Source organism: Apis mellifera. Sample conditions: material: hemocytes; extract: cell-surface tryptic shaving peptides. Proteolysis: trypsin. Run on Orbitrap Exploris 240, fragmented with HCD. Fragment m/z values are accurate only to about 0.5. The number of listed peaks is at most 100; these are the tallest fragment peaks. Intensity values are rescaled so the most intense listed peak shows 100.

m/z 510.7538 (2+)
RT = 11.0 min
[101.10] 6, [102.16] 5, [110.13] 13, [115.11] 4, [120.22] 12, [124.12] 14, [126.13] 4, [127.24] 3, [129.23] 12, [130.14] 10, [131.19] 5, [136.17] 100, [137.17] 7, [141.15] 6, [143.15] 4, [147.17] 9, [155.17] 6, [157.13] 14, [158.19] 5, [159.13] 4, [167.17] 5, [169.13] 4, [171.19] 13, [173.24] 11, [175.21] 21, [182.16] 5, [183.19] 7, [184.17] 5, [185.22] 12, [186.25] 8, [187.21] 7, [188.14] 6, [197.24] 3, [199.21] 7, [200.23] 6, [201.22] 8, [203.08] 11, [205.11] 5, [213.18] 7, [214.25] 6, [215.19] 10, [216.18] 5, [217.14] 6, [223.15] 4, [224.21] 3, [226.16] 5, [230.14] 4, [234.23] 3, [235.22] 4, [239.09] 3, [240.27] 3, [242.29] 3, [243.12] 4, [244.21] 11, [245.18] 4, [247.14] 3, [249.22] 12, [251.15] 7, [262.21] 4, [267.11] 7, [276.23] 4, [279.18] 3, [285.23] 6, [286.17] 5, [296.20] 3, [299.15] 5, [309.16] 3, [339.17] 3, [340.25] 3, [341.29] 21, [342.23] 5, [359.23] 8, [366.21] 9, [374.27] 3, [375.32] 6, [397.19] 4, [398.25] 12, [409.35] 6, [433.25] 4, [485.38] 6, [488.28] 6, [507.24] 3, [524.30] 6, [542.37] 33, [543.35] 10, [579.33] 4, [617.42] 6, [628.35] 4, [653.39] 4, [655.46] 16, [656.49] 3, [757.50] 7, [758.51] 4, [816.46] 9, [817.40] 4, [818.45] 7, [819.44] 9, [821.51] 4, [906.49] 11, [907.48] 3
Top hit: SDYIGSGPPK [almost certain, 99%]
Modified residues: none | Molecular formula: C45H69N11O16 | Monoisotopic mass: 1019.4924 Da | Cleavages seen: 8 of 9 | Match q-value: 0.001 | Protein match: Protein D2 isoform X1 (408516, A0A7M7IWK8) | Species: Apis mellifera | Cleavage: one end was not made by the enzyme
Peak labels:
ion	m/z
y1 +K	147.17
y2 +P	244.21
y3 +P	341.29
y4 +G	398.25
y5 +S	485.38
y6 +G	542.37
y7 +I	655.46
y8 +Y	818.45
b2 +SD	203.08
b3 +Y	366.21
y1-H2O	129.23
y2-H2O	226.16
y6-H2O	524.30
b2-H2O	185.22
a2	175.21
imm. Y	136.17
y6 13C	543.35
y7 13C	656.49